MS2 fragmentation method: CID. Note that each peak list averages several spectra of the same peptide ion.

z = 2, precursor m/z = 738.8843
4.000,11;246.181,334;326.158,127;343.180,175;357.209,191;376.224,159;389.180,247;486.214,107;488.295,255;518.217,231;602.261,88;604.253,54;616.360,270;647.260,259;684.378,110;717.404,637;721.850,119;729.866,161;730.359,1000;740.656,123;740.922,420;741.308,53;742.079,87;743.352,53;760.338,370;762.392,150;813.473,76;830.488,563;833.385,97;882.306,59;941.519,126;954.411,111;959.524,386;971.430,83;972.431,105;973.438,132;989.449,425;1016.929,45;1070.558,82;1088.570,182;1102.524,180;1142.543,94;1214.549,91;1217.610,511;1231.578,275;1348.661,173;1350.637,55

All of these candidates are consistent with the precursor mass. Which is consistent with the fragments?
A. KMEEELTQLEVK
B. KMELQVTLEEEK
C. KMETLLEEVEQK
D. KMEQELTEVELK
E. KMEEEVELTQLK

The answer is KMEEELTQLEVK, option A. Matched b and y ion counts: 16 for A, 4 for B, 4 for C, 6 for D and 8 for E.

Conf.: 99%
Matched peaks: y2+ at 246.18 | y3-H2O+ at 357.21 | b3+ at 389.18 | b8-H2O++ at 486.21 | y4+ at 488.30 | b4+ at 518.22 | y5+ at 616.36 | b5+ at 647.26 | y6+ at 717.40 | parent-H2O++ at 729.87 | parent-NH3++ at 730.36 | b6+ at 760.34 | y7-NH3+ at 813.47 | y7+ at 830.49 | y8-H2O+ at 941.52 | y8+ at 959.52 | b8-H2O+ at 971.43 | b8-NH3+ at 972.43 | b8+ at 989.45 | y9-H2O+ at 1070.56 | y9+ at 1088.57 | b9+ at 1102.52 | b10-NH3+ at 1214.55 | y10+ at 1217.61 | b10+ at 1231.58 | y11+ at 1348.66